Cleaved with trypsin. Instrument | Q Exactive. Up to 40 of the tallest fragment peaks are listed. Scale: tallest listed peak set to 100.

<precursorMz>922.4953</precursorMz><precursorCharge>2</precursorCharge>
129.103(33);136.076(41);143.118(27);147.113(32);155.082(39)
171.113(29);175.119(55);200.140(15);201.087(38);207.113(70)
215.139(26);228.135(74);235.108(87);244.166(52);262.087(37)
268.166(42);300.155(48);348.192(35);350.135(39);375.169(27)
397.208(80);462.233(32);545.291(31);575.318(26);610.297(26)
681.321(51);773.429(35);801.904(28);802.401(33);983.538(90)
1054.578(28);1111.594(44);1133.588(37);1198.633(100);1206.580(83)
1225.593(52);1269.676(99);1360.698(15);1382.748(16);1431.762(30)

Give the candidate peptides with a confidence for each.
1. SFLNLASGAPLEVTAEPK [very strong]

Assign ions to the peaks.
ion	m/z
y_1+	147.113
y_2+	244.166
y_5+	545.291
y_9+	983.538
y_10+	1054.578
y_11+	1111.594
y_12+	1198.633
y_13+	1269.676
y_14+	1382.748
b_2+	235.108
b_3+	348.192
b_4+	462.233
b_5+	575.318
y_1-H2O+	129.103
a_2+	207.113
int(LN-CO)	200.140
int(AE)	201.087
int(LN)	228.135

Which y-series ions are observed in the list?
y1, y2, y5, y9, y10, y11, y12, y13 and y14.